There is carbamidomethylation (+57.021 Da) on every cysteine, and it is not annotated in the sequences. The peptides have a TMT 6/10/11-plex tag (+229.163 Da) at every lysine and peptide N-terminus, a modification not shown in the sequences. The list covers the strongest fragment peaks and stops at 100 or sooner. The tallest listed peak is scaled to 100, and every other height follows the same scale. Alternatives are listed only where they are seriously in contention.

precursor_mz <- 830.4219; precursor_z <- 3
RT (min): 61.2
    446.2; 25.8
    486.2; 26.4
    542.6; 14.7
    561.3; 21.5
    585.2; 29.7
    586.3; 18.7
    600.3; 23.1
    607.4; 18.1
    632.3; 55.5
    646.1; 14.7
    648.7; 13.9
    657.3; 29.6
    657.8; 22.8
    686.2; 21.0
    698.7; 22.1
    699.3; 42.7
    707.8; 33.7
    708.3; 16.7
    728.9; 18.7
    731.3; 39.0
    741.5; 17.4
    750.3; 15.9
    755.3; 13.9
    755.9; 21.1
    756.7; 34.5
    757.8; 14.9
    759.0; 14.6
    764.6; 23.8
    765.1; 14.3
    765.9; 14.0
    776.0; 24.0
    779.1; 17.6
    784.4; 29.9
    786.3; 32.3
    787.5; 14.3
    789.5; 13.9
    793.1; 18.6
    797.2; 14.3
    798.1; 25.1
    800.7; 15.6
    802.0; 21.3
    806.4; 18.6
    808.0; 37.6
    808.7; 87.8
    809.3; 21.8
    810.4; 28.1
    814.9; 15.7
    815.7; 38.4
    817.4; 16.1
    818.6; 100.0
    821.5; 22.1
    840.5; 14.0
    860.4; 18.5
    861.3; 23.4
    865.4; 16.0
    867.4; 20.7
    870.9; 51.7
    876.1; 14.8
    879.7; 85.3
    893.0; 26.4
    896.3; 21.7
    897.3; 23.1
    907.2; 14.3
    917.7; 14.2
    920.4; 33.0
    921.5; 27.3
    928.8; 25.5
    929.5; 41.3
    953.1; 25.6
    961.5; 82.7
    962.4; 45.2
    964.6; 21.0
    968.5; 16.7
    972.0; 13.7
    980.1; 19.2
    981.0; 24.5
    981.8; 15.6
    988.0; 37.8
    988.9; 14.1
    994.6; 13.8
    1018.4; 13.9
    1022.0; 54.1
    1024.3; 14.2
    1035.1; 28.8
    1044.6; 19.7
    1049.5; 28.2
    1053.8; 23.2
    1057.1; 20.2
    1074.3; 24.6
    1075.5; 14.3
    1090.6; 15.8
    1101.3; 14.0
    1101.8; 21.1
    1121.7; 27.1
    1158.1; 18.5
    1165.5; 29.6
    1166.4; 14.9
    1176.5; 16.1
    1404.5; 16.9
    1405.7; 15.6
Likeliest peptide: FAHSNGQLN[+0.9840]DTLTEVADGTLR (toss-up); else FAHSN[+0.9840]GQLNDTLTEVADGTLR (long shot)
Annotated peaks for the leading candidate:
y4: 446.2
b7++: 486.2
y5: 561.3
b3: 585.2
b9++: 600.3
y6: 632.3
b10++: 657.8
b11++: 708.3
y7: 731.3
b5: 786.3
b13++: 815.7
y8: 860.4
b14-H2O++: 870.9
b14++: 879.7
b15-H2O++: 920.4
b15++: 929.5
y18++: 953.1
y9: 961.5
y9 isotope: 962.4
y19++: 1022.0
y20++: 1057.1
b20++: 1158.1

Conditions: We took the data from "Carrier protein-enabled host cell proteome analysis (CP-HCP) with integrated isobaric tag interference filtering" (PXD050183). The sample material stems from Escherichia coli. Experimental condition: strain: DH5-alpha; material: cell lysate digest; medium: LB broth. Digestion of the proteins employed trypsin. Precursors were fragmented using CID; instrument: Orbitrap Fusion. Expect fragment mass errors of up to 0.5 m/z.